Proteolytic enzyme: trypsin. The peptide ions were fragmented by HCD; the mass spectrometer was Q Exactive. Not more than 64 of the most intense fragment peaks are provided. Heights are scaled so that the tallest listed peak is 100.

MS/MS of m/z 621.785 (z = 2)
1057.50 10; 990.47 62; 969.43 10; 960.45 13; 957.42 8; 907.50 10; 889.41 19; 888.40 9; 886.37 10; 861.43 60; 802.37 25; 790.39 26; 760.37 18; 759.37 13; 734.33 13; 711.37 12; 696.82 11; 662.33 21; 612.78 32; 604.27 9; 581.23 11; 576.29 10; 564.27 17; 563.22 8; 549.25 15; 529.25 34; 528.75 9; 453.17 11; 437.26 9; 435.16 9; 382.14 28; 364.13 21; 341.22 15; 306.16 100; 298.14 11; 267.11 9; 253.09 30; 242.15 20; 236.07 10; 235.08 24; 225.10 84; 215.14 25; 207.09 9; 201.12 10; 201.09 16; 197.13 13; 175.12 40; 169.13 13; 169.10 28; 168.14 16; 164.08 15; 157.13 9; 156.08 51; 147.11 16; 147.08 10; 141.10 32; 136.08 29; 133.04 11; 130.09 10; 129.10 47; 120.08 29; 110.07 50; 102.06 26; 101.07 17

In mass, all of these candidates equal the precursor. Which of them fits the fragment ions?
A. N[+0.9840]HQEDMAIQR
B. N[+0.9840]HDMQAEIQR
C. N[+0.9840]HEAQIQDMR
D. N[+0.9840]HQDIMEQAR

N[+0.9840]HEAQIQDMR, choice C. For the b and y ions, the match counts are 4 for A, 4 for B, 12 for C and 4 for D.

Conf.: very high, 99%
Peak labels: 101.07: Imm-Q, 102.06: Imm-E, 110.07: Imm-H, 175.12: y1, 201.09: internal EA, 225.10: a2, 235.08: b2-H2O, 236.07: b2-NH3, 242.15: internal QI, 253.09: b2, 267.11: internal HE, 306.16: y2, 364.13: b3-H2O, 382.14: b3, 435.16: b4-H2O, 453.17: b4, 549.25: y4, 563.22: b5-H2O, 564.27: y9²⁺, 581.23: b5, 612.78: parent-H2O²⁺, 662.33: y5, 790.39: y6, 861.43: y7, 990.47: y8